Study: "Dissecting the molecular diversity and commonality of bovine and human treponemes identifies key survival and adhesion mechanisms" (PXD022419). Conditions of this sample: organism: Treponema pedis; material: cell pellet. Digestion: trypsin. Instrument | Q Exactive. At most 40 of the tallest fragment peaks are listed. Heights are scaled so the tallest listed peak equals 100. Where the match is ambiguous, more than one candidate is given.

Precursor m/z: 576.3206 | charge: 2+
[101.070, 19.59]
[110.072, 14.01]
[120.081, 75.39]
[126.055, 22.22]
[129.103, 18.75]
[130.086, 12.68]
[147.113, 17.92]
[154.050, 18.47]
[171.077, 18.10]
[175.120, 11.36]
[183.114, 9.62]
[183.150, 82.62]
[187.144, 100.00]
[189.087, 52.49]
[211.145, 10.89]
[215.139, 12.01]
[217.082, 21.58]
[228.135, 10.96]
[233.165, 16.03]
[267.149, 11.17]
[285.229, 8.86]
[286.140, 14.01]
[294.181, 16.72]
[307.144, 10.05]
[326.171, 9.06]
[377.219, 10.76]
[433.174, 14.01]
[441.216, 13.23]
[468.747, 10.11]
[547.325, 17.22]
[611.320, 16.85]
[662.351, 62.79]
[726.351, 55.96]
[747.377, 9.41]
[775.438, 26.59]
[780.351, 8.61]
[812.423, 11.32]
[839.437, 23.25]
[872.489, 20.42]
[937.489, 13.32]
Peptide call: TLSTFDQLVK, probability 60%
Measured neutral mass: 1150.627 Da
Annotated peaks:
[101.070, 19.59] = Imm-Q
[110.072, 14.01] = ?
[120.081, 75.39] = Imm-F
[126.055, 22.22] = ?
[129.103, 18.75] = y1-H2O
[130.086, 12.68] = y1-NH3
[147.113, 17.92] = y1
[154.050, 18.47] = ?
[171.077, 18.10] = ?
[175.120, 11.36] = ?
[183.114, 9.62] = ?
[183.150, 82.62] = ?
[187.144, 100.00] = a2
[189.087, 52.49] = ?
[211.145, 10.89] = ?
[215.139, 12.01] = b2
[217.082, 21.58] = ?
[228.135, 10.96] = ?
[233.165, 16.03] = ?
[267.149, 11.17] = ?
[285.229, 8.86] = ?
[286.140, 14.01] = ?
[294.181, 16.72] = ?
[307.144, 10.05] = ?
[326.171, 9.06] = ?
[377.219, 10.76] = ?
[433.174, 14.01] = ?
[441.216, 13.23] = ?
[468.747, 10.11] = ?
[547.325, 17.22] = ?
[611.320, 16.85] = ?
[662.351, 62.79] = ?
[726.351, 55.96] = ?
[747.377, 9.41] = ?
[775.438, 26.59] = ?
[780.351, 8.61] = ?
[812.423, 11.32] = ?
[839.437, 23.25] = ?
[872.489, 20.42] = ?
[937.489, 13.32] = y8
Another precursor seems to contribute: SEPIDGLM(ox)FK [z=2] - b2 217.082, y2 294.181, y3 441.216, y5 611.320, y6 726.351, y7 839.437